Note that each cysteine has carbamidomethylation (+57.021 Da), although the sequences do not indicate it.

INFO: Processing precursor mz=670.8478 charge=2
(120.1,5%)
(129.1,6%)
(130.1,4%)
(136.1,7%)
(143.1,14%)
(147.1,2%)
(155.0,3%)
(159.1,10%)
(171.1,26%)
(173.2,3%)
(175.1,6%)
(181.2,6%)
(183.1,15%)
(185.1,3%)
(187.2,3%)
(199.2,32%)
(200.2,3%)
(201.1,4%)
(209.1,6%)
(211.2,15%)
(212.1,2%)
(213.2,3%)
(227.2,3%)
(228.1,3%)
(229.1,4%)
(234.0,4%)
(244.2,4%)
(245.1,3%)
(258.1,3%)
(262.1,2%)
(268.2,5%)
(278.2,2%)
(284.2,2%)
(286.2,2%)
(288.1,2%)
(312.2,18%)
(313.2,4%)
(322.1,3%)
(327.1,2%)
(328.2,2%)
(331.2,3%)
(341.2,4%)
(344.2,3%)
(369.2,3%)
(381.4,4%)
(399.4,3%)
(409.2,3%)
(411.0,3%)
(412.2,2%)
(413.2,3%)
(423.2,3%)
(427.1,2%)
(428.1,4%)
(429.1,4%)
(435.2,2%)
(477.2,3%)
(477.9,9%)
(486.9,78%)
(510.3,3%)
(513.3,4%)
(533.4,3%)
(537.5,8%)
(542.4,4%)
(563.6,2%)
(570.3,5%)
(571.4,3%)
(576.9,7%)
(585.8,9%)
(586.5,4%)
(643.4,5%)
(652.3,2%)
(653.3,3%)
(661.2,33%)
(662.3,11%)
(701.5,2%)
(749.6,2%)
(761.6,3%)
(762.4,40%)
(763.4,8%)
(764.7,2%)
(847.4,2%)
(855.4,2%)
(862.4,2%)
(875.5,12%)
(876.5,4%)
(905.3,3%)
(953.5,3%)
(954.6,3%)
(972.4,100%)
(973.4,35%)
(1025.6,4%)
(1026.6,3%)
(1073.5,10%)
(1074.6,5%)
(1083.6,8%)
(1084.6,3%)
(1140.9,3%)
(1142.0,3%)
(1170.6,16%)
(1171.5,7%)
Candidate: GIPTPITPEMER [99%]
PTMs: none
Precursor error: +0.3 ppm
Matched intensity: 57%
Bond coverage: 8 of 11
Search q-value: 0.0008
From protein: Nebulin (NEB, P20929)
Position in protein: 7955-7966
Identified fragments: y8 = 972.4; y8²⁺ = 486.9; y6 = 762.4; y8 isotope = 973.4; y5 = 661.2; b2 = 171.1; y10 = 1170.6; a2 = 143.1; y7 = 875.5; y5 isotope = 662.3; y9 = 1073.5; y8-H2O²⁺ = 477.9; y10²⁺ = 585.8; y9²⁺ = 537.5; y6 isotope = 763.4; y10 isotope = 1171.5; y1 = 175.1; y9 isotope = 1074.6; b3 = 268.2; a4 = 341.2; y7 isotope = 876.5; b4 = 369.2; y3 = 435.2

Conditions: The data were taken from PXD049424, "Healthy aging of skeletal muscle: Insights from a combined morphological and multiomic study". Biological source: Homo sapiens. Sample conditions: material: skeletal muscle biopsy; clinical group: healthy (no neuromuscular disorder); extract: whole tissue protein lysate, tryptic digest. Digest: trypsin. Mass spectrometer: Orbitrap Fusion Lumos. Fragmentation method: HCD. The fragment scans are low resolution (about ±0.5 m/z).